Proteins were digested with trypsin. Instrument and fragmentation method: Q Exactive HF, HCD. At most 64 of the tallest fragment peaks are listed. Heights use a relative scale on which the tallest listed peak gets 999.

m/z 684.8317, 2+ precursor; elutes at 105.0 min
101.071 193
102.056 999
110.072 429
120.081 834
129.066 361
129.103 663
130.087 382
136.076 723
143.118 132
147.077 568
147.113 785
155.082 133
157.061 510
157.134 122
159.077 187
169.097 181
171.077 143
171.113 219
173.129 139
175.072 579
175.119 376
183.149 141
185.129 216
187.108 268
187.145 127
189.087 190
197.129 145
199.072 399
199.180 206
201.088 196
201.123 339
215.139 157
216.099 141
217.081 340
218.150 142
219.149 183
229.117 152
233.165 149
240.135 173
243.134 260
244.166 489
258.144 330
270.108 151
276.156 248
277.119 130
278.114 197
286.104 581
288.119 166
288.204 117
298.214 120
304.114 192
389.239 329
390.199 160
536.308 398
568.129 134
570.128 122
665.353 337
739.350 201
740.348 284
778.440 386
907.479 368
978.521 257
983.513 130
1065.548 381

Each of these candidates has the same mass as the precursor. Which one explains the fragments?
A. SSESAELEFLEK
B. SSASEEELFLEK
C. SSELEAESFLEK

Candidate A: SSESAELEFLEK. Matches (b and y ions) = 11 for A, 7 for B and 7 for C.

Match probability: 99%
Peaks accounted for: imm E (102.06), imm F (120.08), y1-H2O (129.10), y1-NH3 (130.09), a2 (147.08), y1 (147.11), b2-H2O (157.06), b2 (175.07), y2-H2O (258.14), internal ESA-H2O (270.11), y2 (276.16), b3-H2O (286.10), internal ESA (288.12), b3 (304.11), y3 (389.24), y4 (536.31), y5 (665.35), y6 (778.44), y7 (907.48), y8 (978.52), y9 (1065.55)